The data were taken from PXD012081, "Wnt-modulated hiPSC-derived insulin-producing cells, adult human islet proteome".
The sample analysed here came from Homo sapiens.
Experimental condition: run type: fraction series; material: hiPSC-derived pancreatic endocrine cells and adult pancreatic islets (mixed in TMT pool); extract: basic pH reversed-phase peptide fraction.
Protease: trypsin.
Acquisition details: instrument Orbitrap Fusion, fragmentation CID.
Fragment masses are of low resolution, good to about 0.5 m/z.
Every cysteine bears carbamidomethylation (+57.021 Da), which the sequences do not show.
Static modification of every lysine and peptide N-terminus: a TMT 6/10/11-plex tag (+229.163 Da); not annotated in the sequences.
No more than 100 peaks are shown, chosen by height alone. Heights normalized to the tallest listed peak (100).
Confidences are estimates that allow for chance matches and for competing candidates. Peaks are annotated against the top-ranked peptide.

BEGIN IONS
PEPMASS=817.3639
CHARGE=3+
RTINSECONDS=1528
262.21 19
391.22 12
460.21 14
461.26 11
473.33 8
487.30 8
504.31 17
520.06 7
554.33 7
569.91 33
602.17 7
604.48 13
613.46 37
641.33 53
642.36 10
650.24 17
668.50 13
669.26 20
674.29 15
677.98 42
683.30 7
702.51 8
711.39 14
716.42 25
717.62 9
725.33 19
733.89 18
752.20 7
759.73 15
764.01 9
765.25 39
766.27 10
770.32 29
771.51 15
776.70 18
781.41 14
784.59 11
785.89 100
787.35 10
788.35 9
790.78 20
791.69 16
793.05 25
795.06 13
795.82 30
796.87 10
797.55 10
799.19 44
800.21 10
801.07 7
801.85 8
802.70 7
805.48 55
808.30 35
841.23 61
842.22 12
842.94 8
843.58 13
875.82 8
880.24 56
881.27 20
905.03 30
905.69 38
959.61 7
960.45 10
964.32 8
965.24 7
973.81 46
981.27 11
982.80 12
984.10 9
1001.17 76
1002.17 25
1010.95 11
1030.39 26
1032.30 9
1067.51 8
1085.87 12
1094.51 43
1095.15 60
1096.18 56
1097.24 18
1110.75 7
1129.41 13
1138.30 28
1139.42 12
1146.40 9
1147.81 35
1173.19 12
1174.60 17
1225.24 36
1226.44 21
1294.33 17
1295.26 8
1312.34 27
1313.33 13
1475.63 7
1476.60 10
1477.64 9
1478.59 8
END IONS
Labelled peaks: [(641.33, "y5"), (770.32, "y6 +E"), (841.23, "y7 +A"), (1001.17, "y8 +C"), (569.91, "y9++ +H"), (677.98, "y11++ +ES"), (785.89, "y13++ +TD"), (843.58, "y14++ +D"), (1010.95, "y17++ +GYD"), (674.29, "y17+++"), (1067.51, "y18++ +I"), (487.30, "b3 +SIG"), (650.24, "b4 +Y"), (765.25, "b5 +D"), (880.24, "b6 +D"), (981.27, "b7 +T"), (1312.34, "b10 +DES"), (725.33, "b11++ +H"), (805.48, "b12++ +C"), (905.69, "b14++ +AE"), (973.81, "b15++ +H"), (1030.39, "b16++ +I"), (1095.15, "b17++ +E"), (752.20, "y6-H2O"), (1294.33, "b10-H2O"), (1085.87, "b17-H2O++"), (1129.41, "b18-H2O++"), (613.46, "y10++ or b9++"), (1138.30, "y9 or b18++"), (1225.24, "y10 or b9"), (642.36, "y5 13C"), (766.27, "b5 13C"), (771.51, "y6 13C"), (842.22, "y7 13C"), (881.27, "b6 13C"), (1002.17, "y8 13C"), (1295.26, "b10-H2O 13C"), (1313.33, "b10 13C")]
Candidates, best first:
* SIGYDDTDESHCAEHIESR - 0.99
Modified residues: only the fixed ones; Formula: C97[13C]4H153N28[15N]O40S; Mass error: +1.8 ppm; Bond coverage: 16 of 18; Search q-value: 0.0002; Observed mass: 2449.070 Da; Residues whose order the peaks leave open: E9-S10, S18-R19